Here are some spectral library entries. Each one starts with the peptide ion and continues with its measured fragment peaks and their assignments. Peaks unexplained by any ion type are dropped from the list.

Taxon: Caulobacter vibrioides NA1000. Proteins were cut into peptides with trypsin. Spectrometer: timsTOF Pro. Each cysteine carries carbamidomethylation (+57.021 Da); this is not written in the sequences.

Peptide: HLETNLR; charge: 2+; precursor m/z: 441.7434
```
223.1548	7% [a2]
243.1341	2% [int LE]
251.1485	15% [b2]
271.1726	2% [y2-NH3]
362.1834	3% [b3-H2O]
380.1929	6% [b3]
486.2613	2% [y4-NH3]
503.2925	19% [y4]
595.2780	3% [b5]
614.3243	15% [y5-H2O]
632.3353	100% [y5]
728.3959	7% [y6-NH3]
745.4195	91% [y6]
882.4789	50% [precursor]
```
Probability: 99%